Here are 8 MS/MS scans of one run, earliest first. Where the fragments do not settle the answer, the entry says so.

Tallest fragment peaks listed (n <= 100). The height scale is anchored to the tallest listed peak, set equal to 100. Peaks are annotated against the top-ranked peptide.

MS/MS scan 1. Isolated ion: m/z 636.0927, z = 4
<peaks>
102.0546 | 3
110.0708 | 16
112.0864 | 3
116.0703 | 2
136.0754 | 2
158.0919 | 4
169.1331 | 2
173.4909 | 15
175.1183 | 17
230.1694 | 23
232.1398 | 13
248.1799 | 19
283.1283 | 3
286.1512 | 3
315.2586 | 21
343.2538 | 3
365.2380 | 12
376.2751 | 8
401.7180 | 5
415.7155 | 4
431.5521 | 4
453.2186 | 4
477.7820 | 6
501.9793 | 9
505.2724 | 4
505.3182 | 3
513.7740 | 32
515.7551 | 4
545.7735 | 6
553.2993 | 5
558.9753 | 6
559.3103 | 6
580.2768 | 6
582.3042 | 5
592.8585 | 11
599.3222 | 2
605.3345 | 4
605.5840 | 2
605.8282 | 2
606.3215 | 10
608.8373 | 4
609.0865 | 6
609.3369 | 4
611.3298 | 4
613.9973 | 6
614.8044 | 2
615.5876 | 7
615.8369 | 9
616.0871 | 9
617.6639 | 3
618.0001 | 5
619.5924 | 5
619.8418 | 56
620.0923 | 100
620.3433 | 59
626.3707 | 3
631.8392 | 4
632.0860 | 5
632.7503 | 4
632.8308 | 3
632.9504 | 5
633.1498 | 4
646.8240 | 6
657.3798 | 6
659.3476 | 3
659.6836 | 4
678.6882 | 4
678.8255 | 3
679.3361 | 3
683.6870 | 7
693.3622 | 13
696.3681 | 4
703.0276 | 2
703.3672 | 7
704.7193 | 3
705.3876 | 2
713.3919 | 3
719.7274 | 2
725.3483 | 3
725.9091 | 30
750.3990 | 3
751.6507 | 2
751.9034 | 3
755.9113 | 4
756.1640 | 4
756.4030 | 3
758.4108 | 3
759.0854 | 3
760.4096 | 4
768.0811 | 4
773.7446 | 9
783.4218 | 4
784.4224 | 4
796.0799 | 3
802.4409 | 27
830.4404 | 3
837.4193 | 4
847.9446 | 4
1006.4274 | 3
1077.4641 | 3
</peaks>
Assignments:
175.1183 y_1
505.2724 y_4
606.3215 y_5
705.3876 y_6
802.4409 y_7
592.8585 y_10++
657.3798 y_11++
725.9091 y_12++
783.4218 y_13++
847.9446 y_14++
617.6639 y_15+++
343.2538 b_1
545.7735 b_7++
678.8255 b_9++
158.0919 y_1-NH3
286.1512 y_2-NH3
626.3707 b_4-CH4SO
315.2586 a_1
619.8418 parent-CH4SO++++
102.0546 immonium E
110.0708 immonium H
112.0864 immonium R-NH3
230.1694 cleaved tag
618.0001 y_15+++ iso1
620.0923 parent-CH4SO++++ iso1
620.3433 parent-CH4SO++++ iso2
Sequence: (+229.16)-IM(+15.99)AEREDHELLRPVTTTQR picked at isotope +1
Posterior probability: 0.99
Theoretical neutral mass: 2539.3380 Da

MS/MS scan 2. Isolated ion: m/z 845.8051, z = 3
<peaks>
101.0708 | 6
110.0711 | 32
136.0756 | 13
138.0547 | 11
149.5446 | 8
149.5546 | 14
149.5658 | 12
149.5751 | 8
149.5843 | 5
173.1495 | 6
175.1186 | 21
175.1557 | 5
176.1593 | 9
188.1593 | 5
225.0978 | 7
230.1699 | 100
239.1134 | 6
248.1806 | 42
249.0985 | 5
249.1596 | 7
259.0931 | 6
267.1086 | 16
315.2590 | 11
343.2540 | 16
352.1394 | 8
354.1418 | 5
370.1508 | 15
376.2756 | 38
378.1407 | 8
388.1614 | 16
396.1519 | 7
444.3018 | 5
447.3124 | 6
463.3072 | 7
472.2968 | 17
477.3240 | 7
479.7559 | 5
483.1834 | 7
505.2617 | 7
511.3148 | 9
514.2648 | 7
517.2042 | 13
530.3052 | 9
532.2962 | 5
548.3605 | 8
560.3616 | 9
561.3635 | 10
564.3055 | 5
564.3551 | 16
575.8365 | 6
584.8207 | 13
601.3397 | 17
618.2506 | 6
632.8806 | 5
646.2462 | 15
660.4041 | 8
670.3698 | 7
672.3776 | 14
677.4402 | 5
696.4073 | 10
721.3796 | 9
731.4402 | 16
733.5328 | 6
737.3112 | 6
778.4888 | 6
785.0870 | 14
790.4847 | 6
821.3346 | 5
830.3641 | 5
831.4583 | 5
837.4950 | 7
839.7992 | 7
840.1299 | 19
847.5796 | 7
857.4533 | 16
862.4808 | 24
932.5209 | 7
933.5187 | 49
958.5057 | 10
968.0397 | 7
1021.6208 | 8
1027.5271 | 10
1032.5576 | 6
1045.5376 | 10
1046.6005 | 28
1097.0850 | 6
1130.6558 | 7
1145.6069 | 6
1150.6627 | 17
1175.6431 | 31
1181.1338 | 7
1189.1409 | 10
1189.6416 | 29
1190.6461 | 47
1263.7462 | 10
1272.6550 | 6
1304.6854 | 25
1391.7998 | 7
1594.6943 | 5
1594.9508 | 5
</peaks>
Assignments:
376.2756 y_1
733.5328 y_2
847.5796 y_3
932.5209 y_13++
968.0397 y_14++
1032.5576 y_15++
1097.0850 y_16++
343.2540 b_1
472.2968 b_2
601.3397 b_3
672.3776 b_4
857.4533 b_7
315.2590 a_1
444.3018 a_2
839.7992 parent-H2O+++
840.1299 parent-NH3+++
101.0708 immonium Q
230.1699 cleaved tag
Sequence: (+229.16)-LEEAGGASSVQIEM(+57.02)NK(+229.16)K(+229.16)
Posterior probability: 0.40
Competing matches: (+229.16)-LEEAGGASSVQIE(+57.02)MNK(+229.16)K(+229.16) (0.30); other (0.30)
The site of the modification is ambiguous.

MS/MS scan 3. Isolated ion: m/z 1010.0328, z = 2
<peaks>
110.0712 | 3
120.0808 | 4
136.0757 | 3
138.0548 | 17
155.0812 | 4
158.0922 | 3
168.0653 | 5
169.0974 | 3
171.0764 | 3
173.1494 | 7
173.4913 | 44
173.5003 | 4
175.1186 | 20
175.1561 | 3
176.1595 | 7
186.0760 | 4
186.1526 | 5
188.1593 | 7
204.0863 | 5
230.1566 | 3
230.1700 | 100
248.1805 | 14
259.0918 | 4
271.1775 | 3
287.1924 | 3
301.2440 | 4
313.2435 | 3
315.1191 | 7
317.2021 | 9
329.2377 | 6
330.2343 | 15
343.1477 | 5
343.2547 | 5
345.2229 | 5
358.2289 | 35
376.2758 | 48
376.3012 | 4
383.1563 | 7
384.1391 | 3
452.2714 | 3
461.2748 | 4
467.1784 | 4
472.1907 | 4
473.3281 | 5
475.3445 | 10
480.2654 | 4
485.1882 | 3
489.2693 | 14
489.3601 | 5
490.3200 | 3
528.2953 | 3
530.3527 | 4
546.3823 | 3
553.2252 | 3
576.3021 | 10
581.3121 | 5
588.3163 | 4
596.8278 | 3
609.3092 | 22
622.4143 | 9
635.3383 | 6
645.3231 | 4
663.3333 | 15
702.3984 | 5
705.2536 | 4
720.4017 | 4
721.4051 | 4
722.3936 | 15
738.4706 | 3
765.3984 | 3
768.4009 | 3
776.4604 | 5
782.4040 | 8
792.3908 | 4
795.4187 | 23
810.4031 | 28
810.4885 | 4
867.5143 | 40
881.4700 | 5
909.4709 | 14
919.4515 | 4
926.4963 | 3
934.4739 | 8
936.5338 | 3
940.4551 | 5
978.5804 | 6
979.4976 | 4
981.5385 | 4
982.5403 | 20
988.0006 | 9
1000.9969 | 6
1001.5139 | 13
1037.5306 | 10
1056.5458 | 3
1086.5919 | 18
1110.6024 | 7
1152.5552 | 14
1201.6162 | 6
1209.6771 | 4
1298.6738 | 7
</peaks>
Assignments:
376.2758 y_1
475.3445 y_2
622.4143 y_3
810.4885 y_5
867.5143 y_6
982.5403 y_7
1110.6024 y_8
1209.6771 y_9
722.3936 y_11++
358.2289 b_1
489.2693 b_2
576.3021 b_3
663.3333 b_4
810.4031 b_5
909.4709 b_6
1037.5306 b_7
1152.5552 b_8
596.8278 y_9-NH3++
645.3231 b_4-H2O
792.3908 b_5-H2O
330.2343 a_1
461.2748 a_2
635.3383 a_4
782.4040 a_5
881.4700 a_6
1001.5139 parent-NH3++
120.0808 immonium F
230.1700 cleaved tag
Sequence: (+229.16)-QMSSFVQN(+0.98)GSTFVK(+229.16)
Posterior probability: 0.99
Theoretical neutral mass: 2018.0549 Da
Mass error: -1.9 ppm

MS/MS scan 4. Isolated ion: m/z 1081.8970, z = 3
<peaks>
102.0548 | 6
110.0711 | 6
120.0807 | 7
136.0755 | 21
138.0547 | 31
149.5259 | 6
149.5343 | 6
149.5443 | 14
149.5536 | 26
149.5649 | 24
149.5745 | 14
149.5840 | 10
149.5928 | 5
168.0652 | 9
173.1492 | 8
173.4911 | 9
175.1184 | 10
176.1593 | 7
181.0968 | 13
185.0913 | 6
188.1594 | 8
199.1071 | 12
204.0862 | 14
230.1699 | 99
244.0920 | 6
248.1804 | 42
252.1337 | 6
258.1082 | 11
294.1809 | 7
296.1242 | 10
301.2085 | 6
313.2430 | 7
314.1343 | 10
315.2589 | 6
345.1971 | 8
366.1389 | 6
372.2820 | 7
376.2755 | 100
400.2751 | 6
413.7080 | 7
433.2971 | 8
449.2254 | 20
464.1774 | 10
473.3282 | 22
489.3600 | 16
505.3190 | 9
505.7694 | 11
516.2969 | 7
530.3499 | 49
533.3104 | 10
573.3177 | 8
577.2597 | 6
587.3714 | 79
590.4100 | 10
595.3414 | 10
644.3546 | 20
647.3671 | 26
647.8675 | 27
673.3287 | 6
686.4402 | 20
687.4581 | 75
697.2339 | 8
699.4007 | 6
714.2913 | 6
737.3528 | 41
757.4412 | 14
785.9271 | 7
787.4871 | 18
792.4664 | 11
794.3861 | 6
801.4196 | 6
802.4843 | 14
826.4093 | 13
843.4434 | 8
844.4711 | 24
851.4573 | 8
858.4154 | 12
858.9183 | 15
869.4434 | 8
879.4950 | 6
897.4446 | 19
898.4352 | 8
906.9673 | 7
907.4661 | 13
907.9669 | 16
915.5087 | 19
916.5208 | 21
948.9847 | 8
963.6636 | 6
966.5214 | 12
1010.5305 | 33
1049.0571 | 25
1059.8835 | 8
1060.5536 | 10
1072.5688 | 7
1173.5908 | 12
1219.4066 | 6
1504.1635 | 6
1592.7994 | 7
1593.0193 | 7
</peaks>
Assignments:
376.2755 y_1
433.2971 y_2
530.3499 y_3
587.3714 y_4
686.4402 y_5
787.4871 y_6
595.3414 b_3
826.4093 b_5
413.7080 b_5++
897.4446 b_6
449.2254 b_6++
1010.5305 b_7
505.7694 b_7++
1173.5908 b_8
737.3528 b_11++
858.4154 b_13++
258.1082 int GEA
464.1774 int YGNE
102.0548 immonium E
110.0711 immonium H
136.0755 immonium Y
230.1699 cleaved tag
858.9183 b_13++ iso1
Sequence: (+229.16)-HIDC(+57.02)AAIYGNELEIGEALQETVGPGK(+229.16) picked at isotope +1
Posterior probability: 0.98
Theoretical neutral mass: 3241.6695 Da

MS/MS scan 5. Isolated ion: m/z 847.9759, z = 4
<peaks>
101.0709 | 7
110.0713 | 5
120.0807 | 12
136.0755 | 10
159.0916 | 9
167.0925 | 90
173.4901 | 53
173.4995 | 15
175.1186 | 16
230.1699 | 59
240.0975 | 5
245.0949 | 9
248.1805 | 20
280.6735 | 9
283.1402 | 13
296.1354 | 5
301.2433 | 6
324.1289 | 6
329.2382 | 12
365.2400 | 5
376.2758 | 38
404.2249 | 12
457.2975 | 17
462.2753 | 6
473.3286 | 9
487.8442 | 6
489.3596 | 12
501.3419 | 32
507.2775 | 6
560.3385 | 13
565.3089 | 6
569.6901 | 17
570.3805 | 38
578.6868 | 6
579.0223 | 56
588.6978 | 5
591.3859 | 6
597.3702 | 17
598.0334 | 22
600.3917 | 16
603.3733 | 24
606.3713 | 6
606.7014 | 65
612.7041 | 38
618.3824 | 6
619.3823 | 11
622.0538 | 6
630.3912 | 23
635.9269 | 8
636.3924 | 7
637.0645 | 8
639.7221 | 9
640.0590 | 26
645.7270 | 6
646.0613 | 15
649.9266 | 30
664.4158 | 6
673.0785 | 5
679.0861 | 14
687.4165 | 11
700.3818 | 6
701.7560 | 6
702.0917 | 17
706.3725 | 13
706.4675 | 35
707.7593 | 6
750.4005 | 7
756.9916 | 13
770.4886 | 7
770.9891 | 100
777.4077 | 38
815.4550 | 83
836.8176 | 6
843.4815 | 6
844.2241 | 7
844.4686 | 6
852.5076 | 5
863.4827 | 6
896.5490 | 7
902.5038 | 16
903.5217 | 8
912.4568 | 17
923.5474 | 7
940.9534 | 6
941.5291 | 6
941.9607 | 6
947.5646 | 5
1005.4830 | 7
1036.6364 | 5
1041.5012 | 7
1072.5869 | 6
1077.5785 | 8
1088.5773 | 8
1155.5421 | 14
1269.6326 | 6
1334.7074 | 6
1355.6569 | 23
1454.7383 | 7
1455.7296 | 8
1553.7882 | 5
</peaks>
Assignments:
175.1186 y_1
912.4568 y_7
1041.5012 y_8
1155.5421 y_9
1355.6569 y_11
1454.7383 y_12
1553.7882 y_13
777.4077 y_13++
329.2382 b_1
501.3419 b_5++
600.3917 b_7++
649.9266 b_8++
706.4675 b_9++
770.9891 b_10++
579.0223 b_11+++
612.7041 b_12+++
645.7270 b_13+++
707.7593 b_15+++
591.3859 b_7-H2O++
301.2433 a_1
843.4815 parent-H2O++++
101.0709 immonium Q
110.0713 immonium H
120.0807 immonium F
136.0755 immonium Y
230.1699 cleaved tag
1455.7296 y_12 iso1
Sequence: (+229.16)-VTTLK(+229.16)PTVLEH(+57.02)TVVSLNEGEQYLFR
Posterior probability: 0.70
Competing matches: other (0.30)

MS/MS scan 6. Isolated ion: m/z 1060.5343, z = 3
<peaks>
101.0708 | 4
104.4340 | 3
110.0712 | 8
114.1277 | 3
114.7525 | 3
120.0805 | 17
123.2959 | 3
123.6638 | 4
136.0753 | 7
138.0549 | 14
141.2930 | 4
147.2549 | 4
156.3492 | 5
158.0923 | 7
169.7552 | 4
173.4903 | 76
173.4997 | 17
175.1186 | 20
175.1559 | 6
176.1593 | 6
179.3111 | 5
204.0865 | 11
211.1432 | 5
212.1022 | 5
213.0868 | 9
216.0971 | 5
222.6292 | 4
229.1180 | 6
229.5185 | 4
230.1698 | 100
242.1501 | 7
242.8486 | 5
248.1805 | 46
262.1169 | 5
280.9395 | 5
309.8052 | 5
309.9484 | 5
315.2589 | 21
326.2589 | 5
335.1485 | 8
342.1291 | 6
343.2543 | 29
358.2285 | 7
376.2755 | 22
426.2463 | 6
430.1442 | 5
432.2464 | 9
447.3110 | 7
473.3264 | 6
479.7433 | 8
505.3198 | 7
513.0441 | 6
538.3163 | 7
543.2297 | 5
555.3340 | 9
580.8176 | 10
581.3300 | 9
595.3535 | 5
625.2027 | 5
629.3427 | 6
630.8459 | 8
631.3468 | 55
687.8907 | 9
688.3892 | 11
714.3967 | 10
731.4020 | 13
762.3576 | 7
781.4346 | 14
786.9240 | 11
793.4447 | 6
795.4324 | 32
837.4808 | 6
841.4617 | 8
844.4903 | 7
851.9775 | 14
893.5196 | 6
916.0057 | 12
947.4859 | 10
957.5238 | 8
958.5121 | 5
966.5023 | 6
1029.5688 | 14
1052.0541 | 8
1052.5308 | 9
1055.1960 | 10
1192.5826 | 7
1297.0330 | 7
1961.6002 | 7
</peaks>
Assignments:
175.1186 y_1
335.1485 y_2
762.3576 y_6
538.3163 b_4++
631.3468 b_6++
687.8907 b_7++
731.4020 b_8++
795.4324 b_9++
851.9775 b_10++
916.0057 b_11++
158.0923 y_1-NH3
786.9240 b_9-NH3++
957.5238 b_12-H2O++
101.0708 immonium Q
230.1698 cleaved tag
688.3892 b_7++ iso1
Sequence: (+229.16)-K(+100.02)K(+229.16)MEADLSQLQTEVEEAVQEC(+57.02)R
Posterior probability: 0.40
Competing matches: other (0.60)

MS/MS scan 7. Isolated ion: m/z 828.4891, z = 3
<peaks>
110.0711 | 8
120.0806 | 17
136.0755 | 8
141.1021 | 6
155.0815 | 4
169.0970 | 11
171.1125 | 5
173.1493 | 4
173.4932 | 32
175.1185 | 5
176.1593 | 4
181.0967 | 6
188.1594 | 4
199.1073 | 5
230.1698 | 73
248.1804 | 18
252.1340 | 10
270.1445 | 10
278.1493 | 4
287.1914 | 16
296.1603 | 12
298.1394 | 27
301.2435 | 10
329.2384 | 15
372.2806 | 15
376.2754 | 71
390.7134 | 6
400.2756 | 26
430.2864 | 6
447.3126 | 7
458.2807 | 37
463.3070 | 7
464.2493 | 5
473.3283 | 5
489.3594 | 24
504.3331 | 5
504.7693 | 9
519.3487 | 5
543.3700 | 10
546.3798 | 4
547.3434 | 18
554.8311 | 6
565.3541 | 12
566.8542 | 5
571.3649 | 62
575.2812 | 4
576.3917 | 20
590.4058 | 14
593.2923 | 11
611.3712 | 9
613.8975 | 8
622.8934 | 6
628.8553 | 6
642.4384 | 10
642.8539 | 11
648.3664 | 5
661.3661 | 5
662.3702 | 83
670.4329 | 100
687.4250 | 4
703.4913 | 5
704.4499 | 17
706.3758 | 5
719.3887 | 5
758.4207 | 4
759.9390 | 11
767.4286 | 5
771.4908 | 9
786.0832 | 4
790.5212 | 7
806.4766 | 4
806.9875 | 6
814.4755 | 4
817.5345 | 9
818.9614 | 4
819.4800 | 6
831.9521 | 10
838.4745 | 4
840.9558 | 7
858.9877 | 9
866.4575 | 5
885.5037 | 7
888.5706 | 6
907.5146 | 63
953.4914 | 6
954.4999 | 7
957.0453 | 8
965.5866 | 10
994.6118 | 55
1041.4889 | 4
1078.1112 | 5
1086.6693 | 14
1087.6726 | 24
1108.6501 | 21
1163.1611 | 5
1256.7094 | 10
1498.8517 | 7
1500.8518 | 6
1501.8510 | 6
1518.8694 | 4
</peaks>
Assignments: none made
Sequence: no reliable match

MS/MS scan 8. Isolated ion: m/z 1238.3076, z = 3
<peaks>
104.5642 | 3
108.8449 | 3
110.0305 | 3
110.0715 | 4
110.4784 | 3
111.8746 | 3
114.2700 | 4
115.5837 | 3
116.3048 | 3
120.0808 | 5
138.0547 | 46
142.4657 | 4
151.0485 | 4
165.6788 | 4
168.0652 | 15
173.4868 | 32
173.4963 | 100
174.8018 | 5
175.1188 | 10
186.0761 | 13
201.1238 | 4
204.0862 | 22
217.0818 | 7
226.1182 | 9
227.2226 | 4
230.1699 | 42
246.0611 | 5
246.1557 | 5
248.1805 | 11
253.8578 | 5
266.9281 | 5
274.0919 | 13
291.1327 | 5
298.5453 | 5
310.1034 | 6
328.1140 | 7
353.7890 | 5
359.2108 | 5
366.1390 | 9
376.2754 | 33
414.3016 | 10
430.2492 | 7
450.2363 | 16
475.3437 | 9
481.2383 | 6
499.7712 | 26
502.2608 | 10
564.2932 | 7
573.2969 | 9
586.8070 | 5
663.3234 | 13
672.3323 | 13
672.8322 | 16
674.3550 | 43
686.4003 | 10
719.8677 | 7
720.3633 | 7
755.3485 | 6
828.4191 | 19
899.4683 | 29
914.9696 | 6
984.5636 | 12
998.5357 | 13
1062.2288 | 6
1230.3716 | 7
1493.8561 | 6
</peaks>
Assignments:
175.1188 y_1
502.2608 y_4
573.2969 y_5
914.9696 y_18++
359.2108 b_1
674.3550 b_4
899.4683 b_6
998.5357 b_7
230.1699 cleaved tag
Sequence: (+229.16)-EVTDPQVEDTLQALIPLGNGSGMIQTSIAPTER picked at isotope +3
Posterior probability: 0.60
Competing matches: (+229.16)-EVTDPQVEDTLQALIPLGN(+0.98)GSGMIQTSIAPTER picked at isotope +2 (0.25); other (0.15)
Either deamidation, or the instrument picked a heavier isotope.

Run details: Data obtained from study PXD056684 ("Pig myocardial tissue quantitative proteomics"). Species: Sus scrofa domesticus. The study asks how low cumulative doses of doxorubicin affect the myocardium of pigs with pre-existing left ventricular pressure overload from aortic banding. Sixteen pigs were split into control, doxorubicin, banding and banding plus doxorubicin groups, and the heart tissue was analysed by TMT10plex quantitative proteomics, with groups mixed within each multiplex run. Protease used: trypsin. Acquisition: HCD on Orbitrap Fusion.